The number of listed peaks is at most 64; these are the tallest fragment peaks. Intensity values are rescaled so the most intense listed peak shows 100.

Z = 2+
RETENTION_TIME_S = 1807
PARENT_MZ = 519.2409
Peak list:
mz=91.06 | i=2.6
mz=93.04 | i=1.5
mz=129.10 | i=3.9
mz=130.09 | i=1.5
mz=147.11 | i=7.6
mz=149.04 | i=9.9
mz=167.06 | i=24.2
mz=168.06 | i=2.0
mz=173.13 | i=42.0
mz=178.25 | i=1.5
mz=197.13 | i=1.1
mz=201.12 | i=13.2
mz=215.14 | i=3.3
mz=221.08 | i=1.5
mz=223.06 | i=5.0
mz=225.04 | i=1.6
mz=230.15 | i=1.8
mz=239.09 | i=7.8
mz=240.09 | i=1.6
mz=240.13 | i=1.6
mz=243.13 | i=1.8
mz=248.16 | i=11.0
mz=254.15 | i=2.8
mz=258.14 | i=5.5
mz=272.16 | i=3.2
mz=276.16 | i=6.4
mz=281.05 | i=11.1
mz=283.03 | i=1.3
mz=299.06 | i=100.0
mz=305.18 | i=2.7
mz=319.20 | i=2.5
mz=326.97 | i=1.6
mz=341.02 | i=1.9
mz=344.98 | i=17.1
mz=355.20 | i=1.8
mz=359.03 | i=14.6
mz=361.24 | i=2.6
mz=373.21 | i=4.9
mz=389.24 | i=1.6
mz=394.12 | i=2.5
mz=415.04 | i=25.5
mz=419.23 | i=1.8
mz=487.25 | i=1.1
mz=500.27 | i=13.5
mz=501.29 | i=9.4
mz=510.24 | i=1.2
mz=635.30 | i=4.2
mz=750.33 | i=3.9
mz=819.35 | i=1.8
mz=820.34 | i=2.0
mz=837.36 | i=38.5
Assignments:
m/z 129.10: y1-H2O
m/z 130.09: y1-NH3
m/z 147.11: y1
m/z 173.13: a2
m/z 201.12: b2
m/z 305.18: y3
m/z 419.23: y4
m/z 510.24: parent-H2O++
m/z 635.30: y6
m/z 750.33: y7
m/z 819.35: y8-H2O
m/z 837.36: y8
Sequence: TVSDSENSAK, high, 99%
Elemental formula: C40H68N12O20; Precursor mass error: -0.0 ppm; Share of listed intensity explained: 28%; Cleavages seen: 6 of 9; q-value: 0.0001; Order not fixed by the main ion series: T1-V2, S5-E6, S8-A9

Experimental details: The sample: organism: Saccharomyces cerevisiae. enzyme=trypsin. For these spectra the fragmentation method was HCD.